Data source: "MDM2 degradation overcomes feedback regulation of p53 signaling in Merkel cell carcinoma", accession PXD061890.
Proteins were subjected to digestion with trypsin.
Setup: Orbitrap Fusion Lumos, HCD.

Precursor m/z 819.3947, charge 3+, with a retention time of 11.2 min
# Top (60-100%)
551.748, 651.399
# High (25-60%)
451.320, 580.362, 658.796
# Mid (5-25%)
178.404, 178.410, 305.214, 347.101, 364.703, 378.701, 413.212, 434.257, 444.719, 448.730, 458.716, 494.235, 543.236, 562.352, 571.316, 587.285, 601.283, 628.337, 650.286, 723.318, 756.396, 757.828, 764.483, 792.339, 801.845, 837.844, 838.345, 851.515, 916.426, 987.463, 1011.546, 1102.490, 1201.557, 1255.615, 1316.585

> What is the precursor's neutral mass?
Using (m/z − 1.00728) × 3, the mass is 2455.162 Da.

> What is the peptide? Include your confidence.
#1 [TMTpro]-EHGQC[Carbamidomethyl]ADVDEC[Carbamidomethyl]SLAEK[TMTpro], probability 99%

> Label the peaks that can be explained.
{"551.748": "b7^2+", "651.399": "y3", "658.796": "b9^2+", "580.362": "y2", "451.320": "y1", "723.318": "b10^2+", "851.515": "y5", "764.483": "y4", "571.316": "b2", "601.283": "b8^2+", "458.716": "b5^2+", "378.701": "b4^2+", "756.396": "b4", "1102.490": "b7", "434.257": "b1", "1011.546": "y6", "494.235": "b6^2+", "628.337": "b3", "838.345": "b12-H2O^2+ isotope", "1255.615": "y8", "543.236": "b7-NH3^2+", "837.844": "b12-H2O^2+", "1316.585": "b9", "1201.557": "b8", "987.463": "b6", "650.286": "b9-NH3^2+", "347.101": "internal C[Carbamidomethyl]AD", "562.352": "y2-H2O", "916.426": "b5", "305.214": "tag ion"}

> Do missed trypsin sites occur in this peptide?
No missed sites.

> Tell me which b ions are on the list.
b1, b2, b3, b4, b5, b6, b7, b8, b9 and b10.

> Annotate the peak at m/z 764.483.
m/z 764.483 is labelled y4, which refers to the last 4 residues (LAEK), charge 1+.